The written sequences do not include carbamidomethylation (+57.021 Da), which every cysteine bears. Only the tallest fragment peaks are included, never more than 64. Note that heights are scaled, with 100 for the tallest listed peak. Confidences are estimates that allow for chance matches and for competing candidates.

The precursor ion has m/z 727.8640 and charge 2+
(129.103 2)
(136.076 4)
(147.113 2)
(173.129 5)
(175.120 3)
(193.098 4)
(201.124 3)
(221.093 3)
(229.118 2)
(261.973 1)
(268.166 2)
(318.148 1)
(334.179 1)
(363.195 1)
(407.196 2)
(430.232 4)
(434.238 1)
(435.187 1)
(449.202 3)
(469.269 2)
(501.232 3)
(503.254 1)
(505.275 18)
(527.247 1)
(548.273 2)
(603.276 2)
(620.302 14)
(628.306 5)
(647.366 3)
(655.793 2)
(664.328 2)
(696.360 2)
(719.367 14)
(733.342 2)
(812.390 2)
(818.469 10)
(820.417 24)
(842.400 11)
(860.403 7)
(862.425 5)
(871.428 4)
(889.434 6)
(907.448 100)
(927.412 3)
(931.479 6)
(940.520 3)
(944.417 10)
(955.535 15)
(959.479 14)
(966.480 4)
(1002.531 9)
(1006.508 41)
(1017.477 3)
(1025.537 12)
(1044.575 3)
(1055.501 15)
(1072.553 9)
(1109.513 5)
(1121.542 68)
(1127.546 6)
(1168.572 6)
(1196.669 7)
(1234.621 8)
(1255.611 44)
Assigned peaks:
  175.120 y1
  363.195 y3
  434.238 y4
  505.275 y5
  620.302 y6
  719.367 y7
  820.417 y8
  907.448 y9
  1006.508 y10
  1121.542 y11
  1234.621 y12
  221.093 b2
  334.179 b3
  449.202 b4
  548.273 b5
  603.276 y6-NH3
  889.434 y9-H2O
  193.098 a2
  173.129 internal TV-CO
  201.124 internal TV
  229.118 internal ID
  136.076 imm(Y)
Rank 1: GYIDVSTVDAATSR (very strong)
Monoisotopic mass: 1453.7049 Da; Matched intensity: 57%; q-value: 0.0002; Stretches of unproven order: G1-Y2, T12-S13

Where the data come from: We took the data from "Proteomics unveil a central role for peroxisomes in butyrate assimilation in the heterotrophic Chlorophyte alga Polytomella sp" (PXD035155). Organism: Polytomella sp. SAG 198.80. Recorded for this sample: strain: SAG 198.80; material: cells; medium: HAP medium with acetate (1 gC/L); time: exponential growth phase. Proteins were digested with trypsin. Instrument | Q Exactive HF.